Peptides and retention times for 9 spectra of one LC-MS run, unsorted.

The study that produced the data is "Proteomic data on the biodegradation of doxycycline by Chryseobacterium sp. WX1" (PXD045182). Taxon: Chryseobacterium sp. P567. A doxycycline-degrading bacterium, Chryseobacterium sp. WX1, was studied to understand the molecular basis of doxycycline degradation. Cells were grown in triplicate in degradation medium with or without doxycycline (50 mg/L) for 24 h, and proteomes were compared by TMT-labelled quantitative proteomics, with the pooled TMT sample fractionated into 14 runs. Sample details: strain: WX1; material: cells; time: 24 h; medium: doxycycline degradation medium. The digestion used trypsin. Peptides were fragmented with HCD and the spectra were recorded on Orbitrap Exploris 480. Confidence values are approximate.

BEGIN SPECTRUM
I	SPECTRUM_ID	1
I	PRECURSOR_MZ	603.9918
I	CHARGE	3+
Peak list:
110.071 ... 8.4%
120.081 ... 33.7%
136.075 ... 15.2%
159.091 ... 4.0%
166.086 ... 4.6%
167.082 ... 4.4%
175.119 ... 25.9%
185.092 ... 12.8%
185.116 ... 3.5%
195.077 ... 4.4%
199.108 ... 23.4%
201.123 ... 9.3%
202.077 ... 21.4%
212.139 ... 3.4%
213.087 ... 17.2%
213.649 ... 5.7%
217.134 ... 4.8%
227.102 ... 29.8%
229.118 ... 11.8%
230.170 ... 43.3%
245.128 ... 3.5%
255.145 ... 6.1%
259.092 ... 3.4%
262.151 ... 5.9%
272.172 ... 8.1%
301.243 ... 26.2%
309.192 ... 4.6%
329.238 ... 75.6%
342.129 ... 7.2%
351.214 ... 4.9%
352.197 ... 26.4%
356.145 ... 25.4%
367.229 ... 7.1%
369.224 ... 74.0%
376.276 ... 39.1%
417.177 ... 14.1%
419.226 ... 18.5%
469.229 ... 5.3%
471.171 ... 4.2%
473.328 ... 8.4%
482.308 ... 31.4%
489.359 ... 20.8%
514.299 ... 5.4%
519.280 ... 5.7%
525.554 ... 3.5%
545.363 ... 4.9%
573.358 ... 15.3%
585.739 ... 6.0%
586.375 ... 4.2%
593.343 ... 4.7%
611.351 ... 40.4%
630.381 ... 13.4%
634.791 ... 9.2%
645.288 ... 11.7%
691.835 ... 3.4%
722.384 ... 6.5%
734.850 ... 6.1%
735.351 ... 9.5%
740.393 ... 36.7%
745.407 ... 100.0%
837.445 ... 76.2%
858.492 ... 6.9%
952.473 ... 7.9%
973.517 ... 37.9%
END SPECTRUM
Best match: [TMT6plex]-VPFGDIDPEEIPPR
Assignment confidence: 0.99
Interpreted peaks: 120.081 Imm-F, 175.119 y1+, 185.092 internal DP-CO, 185.116 y3++, 199.108 internal PE-CO, 201.123 internal DI-CO, 213.087 internal DP, 217.134 internal PF-CO, 227.102 internal PE, 229.118 internal DI, 230.170 cleaved tag, 245.128 internal PF, 255.145 y2-NH3+, 259.092 internal EE, 272.172 y2+, 301.243 a1+, 329.238 b1+, 342.129 internal DPE, 351.214 y3-H2O+, 352.197 y3-NH3+, 356.145 internal PEE, 369.224 y3+, 417.177 internal PFGD, 419.226 y7++, 469.229 internal PEEI, 471.171 internal DPEE, 482.308 y4+, 545.363 a3+, 573.358 b3+, 593.343 y5-H2O+, 611.351 y5+, 630.381 b4+, 645.288 internal PFGDID, 722.384 y6-H2O+, 740.393 y6+, 745.407 b5+, 837.445 y7+, 858.492 b6+, 952.473 y8+, 973.517 b7+
Eluted at 37.1 min

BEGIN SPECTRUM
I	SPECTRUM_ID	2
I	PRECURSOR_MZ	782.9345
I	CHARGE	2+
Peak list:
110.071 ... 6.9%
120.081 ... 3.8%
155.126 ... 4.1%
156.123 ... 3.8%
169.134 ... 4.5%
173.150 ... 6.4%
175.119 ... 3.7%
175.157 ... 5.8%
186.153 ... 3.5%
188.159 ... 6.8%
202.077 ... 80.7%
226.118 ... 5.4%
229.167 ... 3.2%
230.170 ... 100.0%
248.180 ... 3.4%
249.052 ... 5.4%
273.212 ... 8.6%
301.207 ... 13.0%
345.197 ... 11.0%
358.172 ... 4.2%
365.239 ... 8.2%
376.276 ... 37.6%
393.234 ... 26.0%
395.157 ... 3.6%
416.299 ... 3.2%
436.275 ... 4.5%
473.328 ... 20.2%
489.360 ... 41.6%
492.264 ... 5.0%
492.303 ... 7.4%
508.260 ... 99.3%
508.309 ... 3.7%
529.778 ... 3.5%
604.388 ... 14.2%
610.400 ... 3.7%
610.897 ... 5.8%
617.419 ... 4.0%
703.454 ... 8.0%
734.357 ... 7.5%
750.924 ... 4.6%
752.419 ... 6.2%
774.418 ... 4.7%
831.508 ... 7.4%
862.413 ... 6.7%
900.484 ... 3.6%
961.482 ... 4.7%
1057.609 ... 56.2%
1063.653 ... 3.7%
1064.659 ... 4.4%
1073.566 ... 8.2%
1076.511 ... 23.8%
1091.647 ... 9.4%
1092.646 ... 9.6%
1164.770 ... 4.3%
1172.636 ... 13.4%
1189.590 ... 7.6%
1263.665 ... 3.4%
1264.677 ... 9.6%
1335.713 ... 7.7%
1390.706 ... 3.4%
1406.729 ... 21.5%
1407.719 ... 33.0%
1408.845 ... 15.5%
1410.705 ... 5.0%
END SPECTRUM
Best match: [TMT6plex]-YDPEQVDLK[TMT6plex]
Assignment confidence: 0.99
Interpreted peaks: 230.170 cleaved tag, 365.239 a1+, 376.276 y1+, 393.234 b1+, 489.360 y2+, 508.260 b2+, 604.388 y3+, 703.454 y4+, 734.357 b4+, 774.418 p-NH3++, 831.508 y5+, 862.413 b5+, 961.482 b6+, 1057.609 y7+, 1076.511 b7+, 1172.636 y8+, 1189.590 b8+
Eluted at 28.8 min

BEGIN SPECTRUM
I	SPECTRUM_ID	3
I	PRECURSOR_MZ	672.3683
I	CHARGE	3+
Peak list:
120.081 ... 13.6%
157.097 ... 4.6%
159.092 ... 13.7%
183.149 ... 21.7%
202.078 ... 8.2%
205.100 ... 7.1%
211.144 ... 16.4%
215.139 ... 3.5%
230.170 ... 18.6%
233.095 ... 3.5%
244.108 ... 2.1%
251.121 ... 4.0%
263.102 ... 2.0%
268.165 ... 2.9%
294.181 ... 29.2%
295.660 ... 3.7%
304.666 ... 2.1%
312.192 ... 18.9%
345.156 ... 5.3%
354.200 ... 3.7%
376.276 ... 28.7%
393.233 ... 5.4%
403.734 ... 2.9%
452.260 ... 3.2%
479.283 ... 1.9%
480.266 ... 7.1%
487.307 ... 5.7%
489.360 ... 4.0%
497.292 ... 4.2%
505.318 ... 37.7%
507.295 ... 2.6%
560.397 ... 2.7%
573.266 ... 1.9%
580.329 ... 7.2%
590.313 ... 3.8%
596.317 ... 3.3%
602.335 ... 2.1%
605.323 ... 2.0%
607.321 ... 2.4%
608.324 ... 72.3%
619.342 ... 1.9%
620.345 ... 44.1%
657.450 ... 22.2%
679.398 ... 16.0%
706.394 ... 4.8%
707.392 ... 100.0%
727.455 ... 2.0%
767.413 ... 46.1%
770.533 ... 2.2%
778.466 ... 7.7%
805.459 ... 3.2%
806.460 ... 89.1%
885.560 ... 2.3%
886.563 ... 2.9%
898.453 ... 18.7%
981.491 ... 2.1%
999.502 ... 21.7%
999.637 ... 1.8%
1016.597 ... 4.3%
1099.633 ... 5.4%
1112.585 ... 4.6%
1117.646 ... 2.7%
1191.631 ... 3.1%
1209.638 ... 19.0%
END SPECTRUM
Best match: [TMT6plex]-YSQVVPLTMFDEK[TMT6plex]
Assignment confidence: 0.99
Interpreted peaks: 120.081 Imm-F, 183.149 internal PL-CO, 205.100 internal TM-CO, 211.144 internal PL, 215.139 internal LT, 230.170 cleaved tag, 233.095 internal TM, 263.102 internal FD, 294.181 internal PLT-H2O, 312.192 internal PLT, 376.276 y1+, 393.233 b1+, 480.266 b2+, 487.307 y2-H2O+, 505.318 y2+, 580.329 a3+, 590.313 b3-H2O+, 596.317 y8-H2O++, 602.335 y3-H2O+, 605.323 y8++, 608.324 b3+, 620.345 y3+, 679.398 a4+, 707.392 b4+, 767.413 y4+, 778.466 a5+, 806.460 b5+, 898.453 y5+, 981.491 y6-H2O+, 999.502 y6+, 1016.597 b7+, 1099.633 b8-H2O+, 1112.585 y7+, 1117.646 b8+, 1191.631 y8-H2O+, 1209.638 y8+
Eluted at 41.4 min

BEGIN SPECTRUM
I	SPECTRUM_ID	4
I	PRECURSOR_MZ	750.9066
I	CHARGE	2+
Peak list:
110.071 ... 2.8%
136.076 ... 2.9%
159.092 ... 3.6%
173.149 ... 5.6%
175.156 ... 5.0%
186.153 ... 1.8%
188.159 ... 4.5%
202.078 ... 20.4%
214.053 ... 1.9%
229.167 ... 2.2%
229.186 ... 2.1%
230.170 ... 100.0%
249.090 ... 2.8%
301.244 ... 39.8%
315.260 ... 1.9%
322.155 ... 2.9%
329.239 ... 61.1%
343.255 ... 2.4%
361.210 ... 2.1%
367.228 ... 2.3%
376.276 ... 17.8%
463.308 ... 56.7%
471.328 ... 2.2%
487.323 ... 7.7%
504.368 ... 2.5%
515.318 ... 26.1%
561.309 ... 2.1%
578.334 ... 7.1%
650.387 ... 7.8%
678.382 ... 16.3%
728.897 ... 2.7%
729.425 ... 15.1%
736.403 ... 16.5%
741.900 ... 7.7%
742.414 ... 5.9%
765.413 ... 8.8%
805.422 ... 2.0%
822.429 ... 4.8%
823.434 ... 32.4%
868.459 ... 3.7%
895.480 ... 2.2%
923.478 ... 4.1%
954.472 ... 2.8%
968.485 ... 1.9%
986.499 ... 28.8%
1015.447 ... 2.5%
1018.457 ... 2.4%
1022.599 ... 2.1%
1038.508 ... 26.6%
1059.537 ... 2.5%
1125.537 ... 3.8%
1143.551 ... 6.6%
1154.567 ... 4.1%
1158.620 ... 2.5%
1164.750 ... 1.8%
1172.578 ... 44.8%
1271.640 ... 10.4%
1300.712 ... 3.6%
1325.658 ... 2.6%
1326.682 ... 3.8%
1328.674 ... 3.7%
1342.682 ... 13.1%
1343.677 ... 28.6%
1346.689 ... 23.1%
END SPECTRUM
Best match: [TMT6plex]-VWYSGTDSK[TMT6plex]
Assignment confidence: 0.99
Interpreted peaks: 136.076 Imm-Y, 159.092 Imm-W, 230.170 cleaved tag, 301.244 a1+, 329.239 b1+, 376.276 y1+, 463.308 y2+, 487.323 a2+, 515.318 b2+, 561.309 y3-NH3+, 578.334 y3+, 650.387 a3+, 678.382 b3+, 736.403 y5+, 741.900 p-H2O++, 765.413 b4+, 805.422 y6-H2O+, 822.429 b5+, 823.434 y6+, 923.478 b6+, 968.485 y7-H2O+, 986.499 y7+, 1038.508 b7+, 1125.537 b8+, 1154.567 y8-H2O+, 1172.578 y8+
Eluted at 28.0 min

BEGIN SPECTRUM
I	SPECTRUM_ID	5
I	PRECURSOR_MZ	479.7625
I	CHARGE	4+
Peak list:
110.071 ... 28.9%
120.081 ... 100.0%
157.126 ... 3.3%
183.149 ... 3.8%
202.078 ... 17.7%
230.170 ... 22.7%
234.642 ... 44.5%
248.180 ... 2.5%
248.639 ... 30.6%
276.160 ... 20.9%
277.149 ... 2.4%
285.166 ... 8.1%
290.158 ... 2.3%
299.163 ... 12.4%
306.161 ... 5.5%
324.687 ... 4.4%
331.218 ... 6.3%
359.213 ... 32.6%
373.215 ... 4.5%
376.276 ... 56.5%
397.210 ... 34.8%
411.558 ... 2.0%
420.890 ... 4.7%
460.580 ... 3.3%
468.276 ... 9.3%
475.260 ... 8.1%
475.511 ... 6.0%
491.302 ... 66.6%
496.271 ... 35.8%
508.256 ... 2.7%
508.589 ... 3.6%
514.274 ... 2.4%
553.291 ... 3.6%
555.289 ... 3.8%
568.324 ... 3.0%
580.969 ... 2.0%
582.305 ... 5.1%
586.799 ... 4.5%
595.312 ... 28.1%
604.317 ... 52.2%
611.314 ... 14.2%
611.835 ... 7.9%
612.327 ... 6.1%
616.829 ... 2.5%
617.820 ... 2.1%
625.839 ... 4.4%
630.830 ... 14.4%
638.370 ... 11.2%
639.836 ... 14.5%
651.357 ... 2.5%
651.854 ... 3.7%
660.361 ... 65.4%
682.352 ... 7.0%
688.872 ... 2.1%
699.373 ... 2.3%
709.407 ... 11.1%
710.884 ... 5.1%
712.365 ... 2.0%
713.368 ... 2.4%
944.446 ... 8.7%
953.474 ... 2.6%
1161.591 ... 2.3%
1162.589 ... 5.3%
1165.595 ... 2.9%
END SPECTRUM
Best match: [TMT6plex]-EHTPIREDAFDK[TMT6plex]
Assignment confidence: 0.99
Interpreted peaks: 110.071 Imm-H, 120.081 Imm-F, 230.170 cleaved tag, 248.639 b2++, 290.158 b3-H2O++, 299.163 b3++, 331.218 a1+, 359.213 b1+, 376.276 y1+, 468.276 a2+, 475.260 p-H2O++++, 475.511 p-H2O++++ isotope, 491.302 y2+, 496.271 b2+, 555.289 y7++, 595.312 b8-H2O++, 604.317 b8++, 611.314 internal PIRED, 611.835 y8++, 630.830 b9-H2O++, 638.370 y3+, 639.836 b9++, 651.357 y9-H2O++, 651.854 y9-NH3++, 660.361 y9++, 682.352 internal PIREDA, 709.407 y4+, 710.884 y10++, 713.368 b10++, 953.474 y6+
Eluted at 20.8 min

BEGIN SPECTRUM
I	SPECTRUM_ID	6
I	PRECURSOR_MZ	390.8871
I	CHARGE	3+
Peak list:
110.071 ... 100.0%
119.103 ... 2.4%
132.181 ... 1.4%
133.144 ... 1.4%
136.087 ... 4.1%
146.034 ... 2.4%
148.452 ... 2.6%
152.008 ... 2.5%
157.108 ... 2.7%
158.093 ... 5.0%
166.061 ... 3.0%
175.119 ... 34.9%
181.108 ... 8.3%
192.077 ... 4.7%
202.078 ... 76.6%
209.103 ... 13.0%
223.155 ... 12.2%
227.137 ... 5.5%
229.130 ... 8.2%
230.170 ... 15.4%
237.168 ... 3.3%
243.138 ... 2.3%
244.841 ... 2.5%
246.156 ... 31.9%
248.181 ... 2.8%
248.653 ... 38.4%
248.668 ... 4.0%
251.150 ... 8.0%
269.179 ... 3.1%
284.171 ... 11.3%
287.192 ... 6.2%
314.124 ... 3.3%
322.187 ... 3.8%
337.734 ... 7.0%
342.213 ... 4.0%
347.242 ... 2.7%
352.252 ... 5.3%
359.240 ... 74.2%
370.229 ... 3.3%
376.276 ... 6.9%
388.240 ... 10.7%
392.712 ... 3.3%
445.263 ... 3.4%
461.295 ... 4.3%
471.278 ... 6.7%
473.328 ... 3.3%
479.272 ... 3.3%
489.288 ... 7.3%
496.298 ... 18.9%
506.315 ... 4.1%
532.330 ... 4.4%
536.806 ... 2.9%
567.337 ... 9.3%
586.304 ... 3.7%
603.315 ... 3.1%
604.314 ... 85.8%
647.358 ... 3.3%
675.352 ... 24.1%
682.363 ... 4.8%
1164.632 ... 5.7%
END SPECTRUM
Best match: [TMT6plex]-GTTDAHIAR
Assignment confidence: 0.99
Interpreted peaks: 110.071 Imm-H, 157.108 y1-H2O+, 158.093 y1-NH3+, 175.119 y1+, 181.108 internal AH-CO, 209.103 internal AH, 223.155 internal HI-CO, 229.130 y2-NH3+, 230.170 cleaved tag, 246.156 y2+, 248.653 y4++, 251.150 internal HI, 284.171 y5++, 287.192 b1+, 322.187 internal AHI, 342.213 y3-NH3+, 359.240 y3+, 370.229 b2-H2O+, 388.240 b2+, 461.295 a3+, 471.278 b3-H2O+, 479.272 y4-NH3+, 489.288 b3+, 496.298 y4+, 567.337 y5+, 586.304 b4-H2O+, 604.314 b4+, 647.358 a5+, 675.352 b5+, 682.363 y6+
Eluted at 9.8 min

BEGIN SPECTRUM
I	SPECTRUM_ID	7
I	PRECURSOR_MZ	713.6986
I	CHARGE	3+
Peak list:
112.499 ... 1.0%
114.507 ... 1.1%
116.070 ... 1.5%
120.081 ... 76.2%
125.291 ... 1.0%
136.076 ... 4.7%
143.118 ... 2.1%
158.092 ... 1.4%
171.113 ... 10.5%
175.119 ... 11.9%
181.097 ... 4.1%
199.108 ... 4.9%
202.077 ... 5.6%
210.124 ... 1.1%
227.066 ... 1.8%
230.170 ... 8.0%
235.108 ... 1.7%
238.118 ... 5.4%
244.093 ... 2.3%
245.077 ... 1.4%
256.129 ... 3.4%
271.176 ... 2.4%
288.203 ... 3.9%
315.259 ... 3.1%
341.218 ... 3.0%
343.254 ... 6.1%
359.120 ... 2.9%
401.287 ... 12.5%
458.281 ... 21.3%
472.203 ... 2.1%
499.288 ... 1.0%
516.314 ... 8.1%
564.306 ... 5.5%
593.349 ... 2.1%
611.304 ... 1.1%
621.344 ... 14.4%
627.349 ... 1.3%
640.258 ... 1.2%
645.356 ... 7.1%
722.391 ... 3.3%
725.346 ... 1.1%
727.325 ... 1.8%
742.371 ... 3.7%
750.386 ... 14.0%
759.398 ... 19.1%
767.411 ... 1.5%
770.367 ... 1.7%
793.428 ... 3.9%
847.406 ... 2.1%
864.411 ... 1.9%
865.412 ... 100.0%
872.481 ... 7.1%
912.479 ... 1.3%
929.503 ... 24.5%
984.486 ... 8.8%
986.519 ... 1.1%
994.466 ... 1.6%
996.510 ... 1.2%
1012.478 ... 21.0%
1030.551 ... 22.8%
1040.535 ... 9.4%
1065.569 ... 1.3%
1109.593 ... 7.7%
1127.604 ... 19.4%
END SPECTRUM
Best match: [TMT6plex]-IDYEDFPTGLNEDIIR
Assignment confidence: 0.99
Interpreted peaks: 120.081 Imm-F, 136.076 Imm-Y, 143.118 internal GL-CO, 158.092 y1-NH3+, 171.113 internal GL, 175.119 y1+, 181.097 internal PT-H2O, 199.108 internal PT, 227.066 internal ED-H2O, 230.170 cleaved tag, 238.118 internal PTG-H2O, 244.093 internal NE, 245.077 internal ED, 256.129 internal PTG, 271.176 y2-NH3+, 288.203 y2+, 315.259 a1+, 343.254 b1+, 359.120 internal NED, 401.287 y3+, 458.281 b2+, 472.203 internal LNED, 499.288 y4-NH3+, 516.314 y4+, 564.306 y10++, 593.349 a3+, 621.344 b3+, 627.349 y5-H2O+, 645.356 y5+, 722.391 a4+, 742.371 y6-NH3+, 750.386 b4+, 759.398 y6+, 847.406 b5-H2O+, 865.412 b5+, 872.481 y7+, 912.479 y8-NH3+, 929.503 y8+, 984.486 a6+, 994.466 b6-H2O+, 1012.478 b6+, 1030.551 y9+, 1109.593 y10-H2O+, 1127.604 y10+
Eluted at 39.8 min

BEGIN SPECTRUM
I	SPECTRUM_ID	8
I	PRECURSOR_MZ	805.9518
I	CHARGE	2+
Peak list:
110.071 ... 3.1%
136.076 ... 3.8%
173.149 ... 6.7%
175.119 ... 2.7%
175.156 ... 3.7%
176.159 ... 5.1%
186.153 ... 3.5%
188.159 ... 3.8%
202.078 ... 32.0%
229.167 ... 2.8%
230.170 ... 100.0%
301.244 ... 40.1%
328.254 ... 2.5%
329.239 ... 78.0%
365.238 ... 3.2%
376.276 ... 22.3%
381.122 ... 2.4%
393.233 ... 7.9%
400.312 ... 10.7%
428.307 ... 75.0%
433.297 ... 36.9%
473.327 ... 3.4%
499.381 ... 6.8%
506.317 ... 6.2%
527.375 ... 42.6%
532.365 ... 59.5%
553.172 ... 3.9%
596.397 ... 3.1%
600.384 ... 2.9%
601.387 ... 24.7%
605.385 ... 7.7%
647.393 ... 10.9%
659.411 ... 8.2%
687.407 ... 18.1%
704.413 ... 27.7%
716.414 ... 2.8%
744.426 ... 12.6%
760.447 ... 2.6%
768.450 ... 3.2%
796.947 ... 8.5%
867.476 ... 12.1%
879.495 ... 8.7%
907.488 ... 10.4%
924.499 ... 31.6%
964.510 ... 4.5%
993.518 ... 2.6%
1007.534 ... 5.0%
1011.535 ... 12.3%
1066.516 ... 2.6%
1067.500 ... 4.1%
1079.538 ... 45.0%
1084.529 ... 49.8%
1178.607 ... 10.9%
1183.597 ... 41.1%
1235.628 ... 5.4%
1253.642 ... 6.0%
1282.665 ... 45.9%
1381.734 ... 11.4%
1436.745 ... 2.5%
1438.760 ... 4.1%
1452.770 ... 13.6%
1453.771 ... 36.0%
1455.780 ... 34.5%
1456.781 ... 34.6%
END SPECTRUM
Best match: [TMT6plex]-VVVC[Carbamidomethyl]GYGDVGK[TMT6plex]
Assignment confidence: 0.99
Interpreted peaks: 136.076 Imm-Y, 230.170 cleaved tag, 301.244 a1+, 329.239 b1+, 376.276 y1+, 381.122 internal C[Carbamidomethyl]GY, 400.312 a2+, 428.307 b2+, 433.297 y2+, 499.381 a3+, 527.375 b3+, 532.365 y3+, 647.393 y4+, 659.411 a4+, 687.407 b4+, 704.413 y5+, 744.426 b5+, 796.947 p-H2O++, 867.476 y6+, 879.495 a6+, 907.488 b6+, 924.499 y7+, 964.510 b7+, 1066.516 y8-H2O+, 1067.500 y8-NH3+, 1079.538 b8+, 1084.529 y8+, 1178.607 b9+, 1183.597 y9+, 1235.628 b10+, 1282.665 y10+
Eluted at 29.3 min

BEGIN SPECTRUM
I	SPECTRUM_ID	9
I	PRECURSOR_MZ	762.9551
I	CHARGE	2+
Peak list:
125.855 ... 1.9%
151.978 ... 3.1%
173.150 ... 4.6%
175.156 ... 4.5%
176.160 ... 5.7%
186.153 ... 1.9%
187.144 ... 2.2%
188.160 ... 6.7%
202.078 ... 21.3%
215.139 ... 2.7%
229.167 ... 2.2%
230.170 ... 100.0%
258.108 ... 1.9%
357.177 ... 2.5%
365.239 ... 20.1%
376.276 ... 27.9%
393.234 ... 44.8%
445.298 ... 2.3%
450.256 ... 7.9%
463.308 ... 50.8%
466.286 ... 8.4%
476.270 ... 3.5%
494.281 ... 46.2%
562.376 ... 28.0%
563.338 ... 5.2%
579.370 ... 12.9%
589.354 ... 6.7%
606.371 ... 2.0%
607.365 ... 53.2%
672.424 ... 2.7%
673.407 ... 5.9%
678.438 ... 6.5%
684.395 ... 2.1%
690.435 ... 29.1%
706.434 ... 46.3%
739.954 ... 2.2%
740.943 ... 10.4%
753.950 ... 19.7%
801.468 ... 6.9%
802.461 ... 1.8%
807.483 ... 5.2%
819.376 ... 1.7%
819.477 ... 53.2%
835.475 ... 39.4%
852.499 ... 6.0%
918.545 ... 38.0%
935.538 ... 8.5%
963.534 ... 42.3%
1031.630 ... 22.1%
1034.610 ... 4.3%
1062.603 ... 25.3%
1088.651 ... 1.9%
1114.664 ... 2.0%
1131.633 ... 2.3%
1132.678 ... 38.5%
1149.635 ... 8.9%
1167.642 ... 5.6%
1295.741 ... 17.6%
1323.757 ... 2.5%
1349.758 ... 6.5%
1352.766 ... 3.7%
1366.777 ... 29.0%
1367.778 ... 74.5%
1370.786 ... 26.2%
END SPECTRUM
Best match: [TMT6plex]-YTLVEQVSK[TMT6plex]
Assignment confidence: 0.99
Interpreted peaks: 187.144 internal TL-CO, 215.139 internal TL, 230.170 cleaved tag, 258.108 internal EQ, 357.177 internal VEQ, 365.239 a1+, 376.276 y1+, 393.234 b1+, 445.298 y2-H2O+, 463.308 y2+, 466.286 a2+, 476.270 b2-H2O+, 494.281 b2+, 562.376 y3+, 579.370 a3+, 589.354 b3-H2O+, 607.365 b3+, 672.424 y4-H2O+, 673.407 y4-NH3+, 678.438 a4+, 690.435 y4+, 706.434 b4+, 753.950 p-H2O++, 801.468 y5-H2O+, 807.483 a5+, 819.477 y5+, 835.475 b5+, 918.545 y6+, 935.538 a6+, 963.534 b6+, 1031.630 y7+, 1034.610 a7+, 1062.603 b7+, 1114.664 y8-H2O+, 1131.633 b8-H2O+, 1132.678 y8+, 1149.635 b8+
Eluted at 31.3 min